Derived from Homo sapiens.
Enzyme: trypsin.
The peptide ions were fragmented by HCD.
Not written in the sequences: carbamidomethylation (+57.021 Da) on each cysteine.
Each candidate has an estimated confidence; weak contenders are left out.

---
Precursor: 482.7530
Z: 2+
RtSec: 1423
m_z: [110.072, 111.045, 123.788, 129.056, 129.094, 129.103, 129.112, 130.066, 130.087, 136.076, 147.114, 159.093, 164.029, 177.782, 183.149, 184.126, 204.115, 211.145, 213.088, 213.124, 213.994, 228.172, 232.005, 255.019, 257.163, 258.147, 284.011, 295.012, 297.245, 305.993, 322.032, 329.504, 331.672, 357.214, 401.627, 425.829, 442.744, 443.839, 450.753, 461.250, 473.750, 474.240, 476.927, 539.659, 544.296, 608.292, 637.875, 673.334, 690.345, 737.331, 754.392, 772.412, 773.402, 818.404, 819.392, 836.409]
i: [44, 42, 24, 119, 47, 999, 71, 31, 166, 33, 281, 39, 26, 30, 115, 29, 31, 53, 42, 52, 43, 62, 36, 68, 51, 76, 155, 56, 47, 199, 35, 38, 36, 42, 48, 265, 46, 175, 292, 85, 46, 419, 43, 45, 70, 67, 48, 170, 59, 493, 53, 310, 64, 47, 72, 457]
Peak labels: y1-H2O (129.103), y1-NH3 (130.087), y1 (147.114), imm(W) (159.093), b2-NH3 (211.145), b2 (228.172), y2-H2O (257.163), y2-NH3 (258.147), b3 (357.214), p-CH4SO++ (450.753), y3 (461.250), p-H2O++ (473.750), p-NH3++ (474.240), y4 (608.292), y5-CH4SO (673.334), b5 (690.345), y5 (737.331), b6-CH4SO (754.392), b6 (818.404), y6 (836.409)
Sequences that fit:
1. KVEM(ox)WQK, secure, 99%
PTMs: oxidation on M4
Cleavages seen: 6 of 6
Protein: Protein tyrosine phosphatase domain-containing protein 1 (PTPDC1, A2A3K4)
Protein positions: 612-618
Protein's organism: Homo sapiens
Measured neutral mass: 963.491 Da
Order taken from the database: none